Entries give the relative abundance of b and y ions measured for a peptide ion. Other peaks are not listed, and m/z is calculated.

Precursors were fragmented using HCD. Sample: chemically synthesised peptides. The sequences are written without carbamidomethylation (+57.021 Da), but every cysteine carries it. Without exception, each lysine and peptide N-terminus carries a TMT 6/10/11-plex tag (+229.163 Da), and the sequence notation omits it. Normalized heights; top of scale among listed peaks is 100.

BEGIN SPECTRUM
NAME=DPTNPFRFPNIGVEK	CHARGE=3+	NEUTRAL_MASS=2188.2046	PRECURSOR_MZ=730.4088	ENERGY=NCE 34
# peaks
(345.197 100) (b1)
(376.276 20) (y1)
(493.298 6) (y7^2)
(505.318 11) (y2)
(529.285 22) (b7^2)
(543.298 4) (b3)
(566.832 2) (y8^2)
(602.819 6) (b8^2)
(604.387 6) (y3)
(644.882 2) (y9^2)
(657.341 22) (b4)
(661.408 20) (y4)
(708.367 7) (b10^2)
(764.909 4) (b11^2)
(766.943 11) (y11^2)
(774.492 4) (y5)
(793.420 4) (b12^2)
(823.964 4) (y12^2)
(888.535 2) (y6)
(901.462 2) (b6)
(907.475 4) (b14^2)
(923.015 59) (y14^2)
(985.588 9) (y7)
(1132.656 4) (y8)
END SPECTRUM

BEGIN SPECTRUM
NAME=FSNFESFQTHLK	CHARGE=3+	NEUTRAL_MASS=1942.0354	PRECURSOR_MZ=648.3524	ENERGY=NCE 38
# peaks
(313.713 33) (y3^2)
(364.237 10) (y4^2)
(376.276 96) (y1)
(377.239 10) (b1)
(464.271 7) (b2)
(489.360 100) (y2)
(501.800 2) (y6^2)
(545.316 4) (y7^2)
(578.314 43) (b3)
(626.419 46) (y3)
(725.382 33) (b4)
(727.466 30) (y4)
(784.391 1) (b11^2)
(854.425 39) (b5)
(941.457 40) (b6)
(1002.593 2) (y6)
(1088.525 12) (b7)
(1216.584 10) (b8)
(1317.631 5) (b9)
END SPECTRUM

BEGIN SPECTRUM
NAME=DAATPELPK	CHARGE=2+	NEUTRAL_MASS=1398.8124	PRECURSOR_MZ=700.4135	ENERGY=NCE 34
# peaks
(345.197 27) (b1)
(376.276 11) (y1)
(406.758 2) (y5^2)
(416.234 23) (b2)
(473.328 100) (y2)
(487.271 41) (b3)
(586.413 21) (y3)
(588.319 62) (b4)
(685.372 2) (b5)
(715.455 3) (y4)
(812.508 54) (y5)
(814.414 29) (b6)
(913.556 13) (y6)
(927.498 24) (b7)
(984.593 6) (y7)
(1055.630 6) (y8)
END SPECTRUM

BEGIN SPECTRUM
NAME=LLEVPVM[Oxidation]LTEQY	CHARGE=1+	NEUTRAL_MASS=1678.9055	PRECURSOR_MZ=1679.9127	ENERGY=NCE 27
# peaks
(343.254 3) (b1)
(456.338 6) (b2)
(585.381 31) (b3)
(684.449 100) (b4)
(781.502 5) (b5)
(800.349 3) (y6)
(880.570 27) (b6)
(996.471 48) (y8)
(1027.606 15) (b7)
(1095.539 10) (y9)
(1140.690 24) (b8)
(1241.738 14) (b9)
(1337.666 4) (y11)
(1370.780 22) (b10)
(1498.839 38) (b11)
END SPECTRUM

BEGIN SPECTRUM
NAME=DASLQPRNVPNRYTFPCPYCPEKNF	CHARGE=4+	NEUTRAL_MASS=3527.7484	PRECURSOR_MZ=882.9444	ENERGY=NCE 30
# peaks
(744.409 25) (b5)
(749.383 25) (b17^3)
(863.482 100) (y5)
(889.432 25) (b20^3)
(1023.513 25) (y6)
END SPECTRUM